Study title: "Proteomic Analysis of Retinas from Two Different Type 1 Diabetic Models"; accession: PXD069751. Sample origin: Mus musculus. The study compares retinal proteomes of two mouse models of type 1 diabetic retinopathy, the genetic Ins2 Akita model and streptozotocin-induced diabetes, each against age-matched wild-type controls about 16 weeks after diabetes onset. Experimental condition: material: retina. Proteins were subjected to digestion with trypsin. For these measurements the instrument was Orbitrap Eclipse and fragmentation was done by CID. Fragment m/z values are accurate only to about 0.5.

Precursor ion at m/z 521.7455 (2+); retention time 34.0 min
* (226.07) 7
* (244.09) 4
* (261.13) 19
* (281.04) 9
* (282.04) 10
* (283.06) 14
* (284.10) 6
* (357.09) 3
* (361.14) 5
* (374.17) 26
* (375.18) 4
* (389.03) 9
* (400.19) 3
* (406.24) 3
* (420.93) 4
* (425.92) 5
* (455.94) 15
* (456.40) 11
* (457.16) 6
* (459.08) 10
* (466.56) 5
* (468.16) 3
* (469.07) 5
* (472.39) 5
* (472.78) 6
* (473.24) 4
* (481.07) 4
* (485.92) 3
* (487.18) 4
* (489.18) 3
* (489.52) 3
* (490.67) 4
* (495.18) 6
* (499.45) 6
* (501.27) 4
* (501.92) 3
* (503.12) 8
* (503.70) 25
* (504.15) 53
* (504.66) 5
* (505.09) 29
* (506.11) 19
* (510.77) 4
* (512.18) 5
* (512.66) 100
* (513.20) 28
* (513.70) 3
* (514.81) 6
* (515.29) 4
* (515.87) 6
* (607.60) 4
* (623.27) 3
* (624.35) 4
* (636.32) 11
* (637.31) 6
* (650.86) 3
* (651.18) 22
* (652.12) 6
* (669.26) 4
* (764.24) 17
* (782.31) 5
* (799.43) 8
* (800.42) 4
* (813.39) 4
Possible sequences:
1. ENYDFLNK, probability 0.99
Formula: C47H67N11O16
Calculated monoisotopic mass: 1041.4767 Da
Error: -0.3 ppm
Backbone bonds with an ion: 4 of 7
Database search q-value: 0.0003
Protein match: Regulator of G-protein signaling 9 (Rgs9, O54828)
Residues: 142-149
Species: Mus musculus
Measured neutral mass: 1041.476 Da
Stretches of unproven order: E1-N2, D4-F5, N7-K8
Peak identities:
512.66	prec-H2O²⁺
504.15	b4-H2O
374.17	y3
651.18	b5-H2O
261.13	y2
764.24	b6-H2O
636.32	y5
389.03	b3-H2O
799.43	y6
226.07	b2-H2O
637.31	y5 iso1
375.18	y3 iso1
669.26	b5
800.42	y6 iso1